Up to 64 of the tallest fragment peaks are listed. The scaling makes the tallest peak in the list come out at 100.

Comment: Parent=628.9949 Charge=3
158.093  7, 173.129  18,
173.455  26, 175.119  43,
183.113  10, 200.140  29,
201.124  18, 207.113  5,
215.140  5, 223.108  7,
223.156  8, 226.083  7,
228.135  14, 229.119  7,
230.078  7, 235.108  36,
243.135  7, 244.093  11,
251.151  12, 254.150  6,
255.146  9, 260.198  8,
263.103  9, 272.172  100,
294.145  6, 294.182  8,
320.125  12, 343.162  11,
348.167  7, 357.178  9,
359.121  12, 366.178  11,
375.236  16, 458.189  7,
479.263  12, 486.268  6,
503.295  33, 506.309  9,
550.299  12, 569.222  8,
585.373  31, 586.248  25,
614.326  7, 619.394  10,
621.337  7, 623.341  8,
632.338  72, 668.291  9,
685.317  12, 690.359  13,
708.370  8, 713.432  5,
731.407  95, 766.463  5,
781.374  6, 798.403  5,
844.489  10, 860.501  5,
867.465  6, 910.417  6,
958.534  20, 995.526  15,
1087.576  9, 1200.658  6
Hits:
1) NLDNEVLENIVEQSIR (near certain, 99%)
PTMs: none
Chemical formula: C79H133N23O30
Theoretical neutral mass: 1883.9589 Da
Bonds covered: 12 of 15
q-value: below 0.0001
Source protein: Bifunctional 3-dehydroquinate synthase/phosphatase (aroB, Q8RF47)
Residues: 200-215
Species: Fusobacterium nucleatum
Measured neutral mass: 1883.963 Da
Order taken from the database: N1-L2, N4-E5, S14-I15
Peak identities: 731.407 = y6, 632.338 = y5, 175.119 = y1, 503.295 = y4, 200.140 = a2, 586.248 = b5, 958.534 = y8, 173.129 = internal SI-CO, 201.124 = internal SI, 375.236 = y3, 228.135 = b2, 685.317 = b6, 359.121 = internal DNE, 343.162 = b3, 244.093 = internal NE, 183.113 = internal SI-H2O, 844.489 = y7, 357.178 = internal LEN, 668.291 = b6-NH3, 1087.576 = y9, 569.222 = b5-NH3, 226.083 = internal NE-H2O, 229.119 = internal LD, 243.135 = internal LE, 614.326 = y5-H2O, 458.189 = internal DNEV, 230.078 = internal DN, 158.093 = y1-NH3, 486.268 = y4-NH3, 1200.658 = y10, 781.374 = b7-NH3, 910.417 = b8-NH3, 215.140 = internal LE-CO, 798.403 = b7

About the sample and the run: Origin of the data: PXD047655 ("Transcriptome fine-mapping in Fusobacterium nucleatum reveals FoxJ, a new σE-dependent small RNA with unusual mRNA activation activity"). The sample originates from Fusobacterium nucleatum subsp. nucleatum ATCC 23726. Sample details: strain: ATCC 23726; material: cells; genome: NZ_CP028109.1. Cleaved with trypsin. MS/MS on Orbitrap Fusion, fragmentation by HCD.